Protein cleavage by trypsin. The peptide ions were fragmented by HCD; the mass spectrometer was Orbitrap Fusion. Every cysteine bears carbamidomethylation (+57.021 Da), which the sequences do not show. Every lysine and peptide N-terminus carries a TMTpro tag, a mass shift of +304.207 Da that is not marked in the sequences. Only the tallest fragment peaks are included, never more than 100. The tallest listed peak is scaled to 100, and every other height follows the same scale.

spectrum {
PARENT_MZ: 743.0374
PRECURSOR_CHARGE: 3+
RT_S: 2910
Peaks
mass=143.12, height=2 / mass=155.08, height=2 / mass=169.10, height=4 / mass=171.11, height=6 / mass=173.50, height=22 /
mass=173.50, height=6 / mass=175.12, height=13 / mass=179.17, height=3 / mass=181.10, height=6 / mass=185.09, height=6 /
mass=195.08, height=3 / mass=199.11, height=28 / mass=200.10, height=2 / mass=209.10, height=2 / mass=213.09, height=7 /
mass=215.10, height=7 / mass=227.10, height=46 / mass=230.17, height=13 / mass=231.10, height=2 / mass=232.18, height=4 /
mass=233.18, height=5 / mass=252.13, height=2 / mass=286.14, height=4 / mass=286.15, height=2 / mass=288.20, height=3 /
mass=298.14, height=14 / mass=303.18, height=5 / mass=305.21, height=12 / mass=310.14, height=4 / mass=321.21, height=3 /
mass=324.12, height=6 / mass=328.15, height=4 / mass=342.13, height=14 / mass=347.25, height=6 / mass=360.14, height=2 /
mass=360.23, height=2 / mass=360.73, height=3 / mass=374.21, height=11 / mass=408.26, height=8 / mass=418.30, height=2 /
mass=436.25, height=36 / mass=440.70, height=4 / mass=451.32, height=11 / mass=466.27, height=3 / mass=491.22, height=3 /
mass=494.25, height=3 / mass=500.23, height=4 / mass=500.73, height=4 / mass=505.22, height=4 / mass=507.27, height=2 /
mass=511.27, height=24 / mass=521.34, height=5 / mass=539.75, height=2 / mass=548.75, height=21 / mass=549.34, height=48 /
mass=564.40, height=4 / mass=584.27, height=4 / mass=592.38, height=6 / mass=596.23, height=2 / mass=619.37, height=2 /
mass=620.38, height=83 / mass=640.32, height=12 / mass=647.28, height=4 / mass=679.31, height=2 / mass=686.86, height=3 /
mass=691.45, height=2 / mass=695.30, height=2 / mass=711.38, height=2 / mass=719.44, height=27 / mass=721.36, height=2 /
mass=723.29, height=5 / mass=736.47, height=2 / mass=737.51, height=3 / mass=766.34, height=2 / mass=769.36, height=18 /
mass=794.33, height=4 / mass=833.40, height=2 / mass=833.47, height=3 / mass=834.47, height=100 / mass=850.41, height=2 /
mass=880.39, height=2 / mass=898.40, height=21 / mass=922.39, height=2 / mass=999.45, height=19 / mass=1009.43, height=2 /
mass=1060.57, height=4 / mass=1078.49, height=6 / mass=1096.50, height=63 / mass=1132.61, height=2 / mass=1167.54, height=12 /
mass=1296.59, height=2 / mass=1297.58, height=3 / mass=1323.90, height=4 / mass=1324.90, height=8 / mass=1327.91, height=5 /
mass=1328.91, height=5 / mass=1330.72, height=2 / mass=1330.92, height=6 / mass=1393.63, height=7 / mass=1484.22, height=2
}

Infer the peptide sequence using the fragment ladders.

The precursor ion at m/z 743.0374 carries charge 3+, so its neutral mass is 2226.090 Da.

y ladder, read from the C-terminal end, beginning with water plus a proton (19.018):
y1 175.12: +156.10 = R
y2 303.18: +128.06 = Q
y3 374.21: +71.03 = A
y4 511.27: +137.06 = H
y5 640.32: +129.05 = E
y6 769.36: +129.04 = E
y7 898.40: +129.04 = E
y8 999.45: +101.05 = T
y9 1096.50: +97.05 = P
y10 1167.54: +71.04 = A
y11 1296.59: +129.05 = E
y12 1393.63: +97.04 = P
Going from the last y ion to the whole peptide (MH+): 833.47 = residues left unassigned

b ladder, starting at 1.007 for a proton, read from the N-terminus:
b1 436.25: +435.24 = M with the terminal +304.21
b2 549.34: +113.09 = L/I
b3 620.38: +71.04 = A
b4 719.44: +99.06 = V
b5 834.47: +115.03 = D
b7 1060.57: +226.10 = a gap that could be E + P

Sequence matched: MLAVDPEAPTEEEHAQR (theoretical mass 2226.091 Da). Note that the steps do not separate L from I.

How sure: 99%
Assignments: 175.12 y1, 303.18 y2, 374.21 y3, 511.27 y4, 640.32 y5, 769.36 y6, 898.40 y7, 999.45 y8, 500.23 y8 2+, 1096.50 y9, 548.75 y9 2+, 1167.54 y10, 584.27 y10 2+, 1296.59 y11, 1393.63 y12, 436.25 b1, 549.34 b2, 620.38 b3, 719.44 b4, 834.47 b5, 1060.57 b7, 286.15 y2-NH3, 494.25 y4-NH3, 880.39 y7-H2O, 440.70 y7-H2O 2+, 491.22 y8-H2O 2+, 1078.49 y9-H2O, 539.75 y9-H2O 2+, 408.26 a1, 521.34 a2, 592.38 a3, 691.45 a4, 143.12 int AV-CO, 169.10 int AP, 171.11 int AV, 181.10 int PT-H2O, 185.09 int DP-CO, 199.11 int PT, 200.10 int AQ, 209.10 int HA, 213.09 int DP, 215.10 int VD, 227.10 int PE, 231.10 int TE, 286.14 int AVD, 298.14 int PEA, 310.14 int PTE-H2O, 324.12 int DPE-H2O, 328.15 int PTE, 342.13 int DPE, 360.14 int TEE, 723.29 int PTEEEH, 305.21 tag ion, 500.73 y8 2+ isotope, 1297.58 y11 isotope